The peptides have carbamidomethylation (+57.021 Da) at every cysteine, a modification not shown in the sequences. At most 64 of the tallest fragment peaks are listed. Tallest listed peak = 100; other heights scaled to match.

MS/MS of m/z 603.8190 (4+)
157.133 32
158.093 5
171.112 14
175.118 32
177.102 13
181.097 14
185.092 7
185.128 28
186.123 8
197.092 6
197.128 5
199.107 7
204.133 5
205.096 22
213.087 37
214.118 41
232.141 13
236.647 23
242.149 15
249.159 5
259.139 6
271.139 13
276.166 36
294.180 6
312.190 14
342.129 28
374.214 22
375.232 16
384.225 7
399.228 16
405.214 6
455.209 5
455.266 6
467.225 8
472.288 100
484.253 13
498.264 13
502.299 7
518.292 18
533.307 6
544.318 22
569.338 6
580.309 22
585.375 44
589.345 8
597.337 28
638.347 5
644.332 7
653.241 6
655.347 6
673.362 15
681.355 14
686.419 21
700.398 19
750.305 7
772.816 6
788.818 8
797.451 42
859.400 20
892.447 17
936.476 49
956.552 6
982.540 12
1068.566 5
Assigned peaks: 175.118: y1 +R, 276.166: y2 +T, 375.232: y3 +V, 472.288: y4 +P, 236.647: y4^2, 585.375: y5 +L, 700.398: y6 +D, 797.451: y7 +P, 399.228: y7^2, 982.540: y9 +GQ, 185.128: b2 +AL, 242.149: b3 +G, 158.093: y1-NH3, 259.139: y2-NH3, 455.266: y4-NH3, 157.133: a2, 171.112: LG internal, 177.102: GF-CO internal, 181.097: PT-H2O internal, 185.092: PD-CO internal, 197.128: PV internal, 199.107: PT internal, 205.096: GF internal, 213.087: PD internal, 294.180: LPT-H2O internal, 312.190: LPT internal, 342.129: PED internal
Candidate sequences:
1. ALGFEPEDLPTLFGQPDLPVTR 0.99
PTMs: none
Chemical formula: C111H170N26O34
Calculated monoisotopic mass: 2411.2373 Da
Matched intensity: 56%
Bond coverage: 10 of 21
From protein: Glutamate synthase, small subunit (gltD, Q5LLZ4)
Residues: 398-419
Neutral mass: 2411.247 Da
Order not fixed by the main ion series: A1-L2, F4-F13, G14-Q15

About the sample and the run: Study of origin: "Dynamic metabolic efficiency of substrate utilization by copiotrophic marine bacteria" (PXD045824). Species in the dataset: Alteromonas macleodii and Ruegeria pomeroyi DSS-3. Sample details: strain: DSS-3; material: cells; medium: acetate. The proteins were cleaved with trypsin. Instrument for these spectra: Orbitrap Fusion.